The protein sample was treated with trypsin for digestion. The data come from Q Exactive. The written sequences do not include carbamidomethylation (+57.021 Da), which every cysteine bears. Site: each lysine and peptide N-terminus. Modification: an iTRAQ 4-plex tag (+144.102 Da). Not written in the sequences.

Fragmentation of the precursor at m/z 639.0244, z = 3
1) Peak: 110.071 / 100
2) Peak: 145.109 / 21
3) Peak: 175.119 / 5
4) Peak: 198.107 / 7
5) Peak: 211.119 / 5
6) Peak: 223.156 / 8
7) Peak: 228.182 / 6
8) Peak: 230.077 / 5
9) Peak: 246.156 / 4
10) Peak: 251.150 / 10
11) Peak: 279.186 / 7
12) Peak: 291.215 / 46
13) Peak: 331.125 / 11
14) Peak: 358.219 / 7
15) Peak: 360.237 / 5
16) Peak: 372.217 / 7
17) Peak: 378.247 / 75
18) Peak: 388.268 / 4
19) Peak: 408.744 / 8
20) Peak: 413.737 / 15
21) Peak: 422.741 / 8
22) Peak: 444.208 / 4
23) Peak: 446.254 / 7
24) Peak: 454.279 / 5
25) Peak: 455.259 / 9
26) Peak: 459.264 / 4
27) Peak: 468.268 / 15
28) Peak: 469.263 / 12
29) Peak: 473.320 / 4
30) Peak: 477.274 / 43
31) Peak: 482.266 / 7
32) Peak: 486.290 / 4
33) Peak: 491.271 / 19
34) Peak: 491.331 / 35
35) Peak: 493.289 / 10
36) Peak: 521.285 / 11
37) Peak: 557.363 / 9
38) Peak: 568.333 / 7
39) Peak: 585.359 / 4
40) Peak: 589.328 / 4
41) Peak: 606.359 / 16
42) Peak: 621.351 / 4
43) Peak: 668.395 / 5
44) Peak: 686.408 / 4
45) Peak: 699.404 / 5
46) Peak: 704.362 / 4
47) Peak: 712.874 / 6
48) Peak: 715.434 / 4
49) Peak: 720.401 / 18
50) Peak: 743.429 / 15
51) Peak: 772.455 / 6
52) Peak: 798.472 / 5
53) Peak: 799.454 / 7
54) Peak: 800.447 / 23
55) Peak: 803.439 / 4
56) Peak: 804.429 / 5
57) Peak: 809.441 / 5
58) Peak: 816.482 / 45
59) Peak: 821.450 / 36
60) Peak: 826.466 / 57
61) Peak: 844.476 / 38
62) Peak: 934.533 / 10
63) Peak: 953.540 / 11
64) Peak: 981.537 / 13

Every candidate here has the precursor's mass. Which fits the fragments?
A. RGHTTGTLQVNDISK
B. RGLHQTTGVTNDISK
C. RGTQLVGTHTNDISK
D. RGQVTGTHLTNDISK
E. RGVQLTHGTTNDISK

RGQVTGTHLTNDISK, candidate D.

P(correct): 99%
Assigned peaks:
  110.071 imm(H)
  145.109 intact tag
  223.156 internal-HL-CO
  230.077 internal-ND
  251.150 internal-HL
  291.215 y1
  331.125 internal-TND
  360.237 y2-H2O
  372.217 b6++
  378.247 y2
  413.737 b7-H2O++
  422.741 b7++
  444.208 internal-LTND
  469.263 b3-NH3
  473.320 y3-H2O
  482.266 b8-H2O++
  486.290 b3
  491.271 b8++
  491.331 y3
  557.363 a4
  568.333 b4-NH3
  585.359 b4
  589.328 y4-NH3
  606.359 y4
  668.395 b5-H2O
  686.408 b5
  704.362 b12-NH3++
  712.874 b12++
  715.434 a6
  720.401 y5
  743.429 b6
  803.439 y6-H2O
  804.429 y6-NH3
  816.482 a7
  821.450 y6
  826.466 b7-H2O
  844.476 b7
  934.533 y7
  953.540 a8
  981.537 b8